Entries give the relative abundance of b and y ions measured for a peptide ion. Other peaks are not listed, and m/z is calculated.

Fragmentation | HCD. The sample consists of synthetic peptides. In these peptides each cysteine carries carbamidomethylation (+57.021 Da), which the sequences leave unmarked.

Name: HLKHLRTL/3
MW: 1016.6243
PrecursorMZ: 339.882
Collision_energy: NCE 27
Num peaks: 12
132.102 3 y1
233.150 6 y2
251.150 39 b2
258.656 8 b4^2
320.200 66 y5^2
379.245 13 b3
384.248 11 y6^2
389.251 38 y3
440.790 16 y7^2
502.335 100 y4
639.394 31 y5
767.489 7 y6

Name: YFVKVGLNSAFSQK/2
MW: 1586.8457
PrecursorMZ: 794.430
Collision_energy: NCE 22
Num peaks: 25
147.113 3 y1
275.171 5 y2
311.139 34 b2
362.203 14 y3
410.207 27 b3
509.272 10 y4
538.302 21 b4
589.830 38 y11^2
637.371 68 b5
639.364 52 y12^2
667.341 4 y6
694.392 11 b6
712.898 5 y13^2
721.377 4 b13^2
781.384 18 y7
807.476 12 b7
894.468 15 y8
921.519 4 b8
951.489 100 y9
1050.558 60 y10
1079.588 10 b10
1178.653 23 y11
1226.657 11 b11
1277.721 5 y12
1313.689 4 b12

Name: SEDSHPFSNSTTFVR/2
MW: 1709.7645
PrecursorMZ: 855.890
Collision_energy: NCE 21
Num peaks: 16
175.119 7 y1
421.256 3 y3
556.200 73 b5
578.293 5 y10^2
646.823 12 y11^2
653.253 3 b6
690.339 28 y12^2
710.383 3 y6
747.852 16 y13^2
800.321 8 b7
824.426 5 y7
887.353 3 b8
911.458 8 y8
1058.526 5 y9
1155.579 100 y10
1536.660 5 b14

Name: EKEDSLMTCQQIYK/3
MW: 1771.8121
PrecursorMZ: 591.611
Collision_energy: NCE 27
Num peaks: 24
147.113 43 y1
258.145 5 b2
310.176 55 y2
340.192 2 y5^2
387.187 4 b3
420.208 15 y6^2
423.260 18 y3
467.713 4 b8^2
470.731 34 y7^2
502.214 4 b4
536.252 11 y8^2
551.319 21 y4
589.246 12 b5
611.758 2 b10^2
675.787 5 b11^2
679.377 42 y5
702.330 52 b6
732.329 4 b12^2
822.392 7 y13^2
833.371 18 b7
839.408 65 y6
934.419 5 b8
940.456 100 y7
1071.496 17 y8

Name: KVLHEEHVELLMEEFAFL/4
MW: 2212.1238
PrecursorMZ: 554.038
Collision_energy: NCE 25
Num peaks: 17
132.102 48 y1
279.170 43 y2
350.207 2 y3
486.931 2 b12^3
497.276 1 y4
529.945 10 b13^3
551.288 10 b9^2
572.959 23 b14^3
607.830 18 b10^2
621.982 8 b15^3
645.661 4 b16^3
664.372 29 b11^2
729.892 17 b12^2
794.414 25 b13^2
858.935 100 b14^2
932.469 20 b15^2
967.988 25 b16^2

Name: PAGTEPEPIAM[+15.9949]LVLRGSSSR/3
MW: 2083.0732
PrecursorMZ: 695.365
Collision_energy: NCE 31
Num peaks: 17
169.097 18 b2
175.119 4 y1
226.119 14 b3
327.166 10 b4
456.209 24 b5
493.237 2 y5
596.827 3 y11^2
682.304 2 b7
701.895 22 y13^2
766.417 5 y14^2
796.429 1 b15^2
814.943 100 y15^2
879.464 13 y16^2
892.441 1 b9
929.988 8 y17^2
958.499 31 y18^2
994.018 17 y19^2

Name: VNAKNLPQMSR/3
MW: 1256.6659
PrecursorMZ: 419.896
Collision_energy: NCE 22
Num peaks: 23
175.119 4 y1
214.119 18 b2
262.151 9 y2
264.150 1 b5^2
285.156 3 b3
309.655 57 y5^2
320.692 3 b6^2
366.197 2 y6^2
369.219 4 b7^2
393.191 34 y3
413.251 1 b4
433.248 4 b8^2
487.266 15 y8^2
521.250 29 y4
522.785 65 y9^2
527.294 9 b5
579.806 100 y10^2
618.303 48 y5
640.378 21 b6
731.387 4 y6
737.430 1 b7
845.430 14 y7
865.489 1 b8

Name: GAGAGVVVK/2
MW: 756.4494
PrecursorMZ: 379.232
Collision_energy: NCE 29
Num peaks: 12
129.066 100 b2
147.113 56 y1
186.087 50 b3
246.181 69 y2
257.124 4 b4
286.692 3 y6^2
345.250 45 y3
413.214 2 b6
444.318 6 y4
501.340 63 y5
572.377 15 y6
629.398 84 y7

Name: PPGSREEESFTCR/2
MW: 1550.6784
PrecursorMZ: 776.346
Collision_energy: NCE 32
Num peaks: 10
175.119 100 y1
335.150 15 y2
670.298 86 y5
679.294 77 y11^2
727.820 91 y12^2
753.353 57 b7
799.340 65 y6
882.395 78 b8
928.383 41 y7
1057.426 38 y8

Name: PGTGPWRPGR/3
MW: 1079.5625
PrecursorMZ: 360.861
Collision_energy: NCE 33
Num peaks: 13
155.081 13 b2
175.119 37 y1
232.140 3 y2
243.151 1 y4^2
313.151 2 b4
329.193 29 y3
384.717 10 y6^2
413.228 18 y7^2
463.751 20 y8^2
485.294 7 y4
492.262 100 y9^2
752.384 3 b7
768.426 1 y6

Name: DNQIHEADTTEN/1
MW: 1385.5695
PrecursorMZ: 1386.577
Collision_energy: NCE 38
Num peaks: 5
230.077 43 b2
358.136 100 b3
471.220 30 b4
608.279 41 b5
737.321 23 b6